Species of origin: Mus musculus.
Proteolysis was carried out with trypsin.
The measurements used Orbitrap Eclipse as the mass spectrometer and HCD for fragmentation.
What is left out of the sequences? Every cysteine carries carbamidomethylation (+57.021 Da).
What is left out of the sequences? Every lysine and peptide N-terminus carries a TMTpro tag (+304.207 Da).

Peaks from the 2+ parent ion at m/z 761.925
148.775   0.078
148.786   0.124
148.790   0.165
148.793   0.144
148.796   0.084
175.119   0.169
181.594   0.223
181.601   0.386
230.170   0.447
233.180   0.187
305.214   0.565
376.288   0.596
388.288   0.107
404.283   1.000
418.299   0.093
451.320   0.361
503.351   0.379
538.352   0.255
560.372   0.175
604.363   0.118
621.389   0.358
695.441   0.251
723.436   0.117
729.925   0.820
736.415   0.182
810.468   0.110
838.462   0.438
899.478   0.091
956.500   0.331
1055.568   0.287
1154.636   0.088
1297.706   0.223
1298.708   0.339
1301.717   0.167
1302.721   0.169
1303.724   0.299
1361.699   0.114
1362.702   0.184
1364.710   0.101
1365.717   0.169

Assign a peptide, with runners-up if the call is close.
VVGYDM(ox)SK (confidence 99%)

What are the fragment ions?
cleaved tag = 305.214, a1 = 376.288, b1 = 404.283, y1 = 451.320, b2 = 503.351, y2 = 538.352, b3 = 560.372, y3-CH4SO = 621.389, a4 = 695.441, b4 = 723.436, p-CH4SO^2 = 729.925, y4-CH4SO = 736.415, a5 = 810.468, b5 = 838.462, y5-CH4SO = 899.478, y6-CH4SO = 956.500, y7-CH4SO = 1055.568

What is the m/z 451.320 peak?
The signal at m/z 451.320 corresponds to y1, namely the last residue (K), charge 1+.

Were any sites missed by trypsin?
It has none.

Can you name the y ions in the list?
y1 and y2.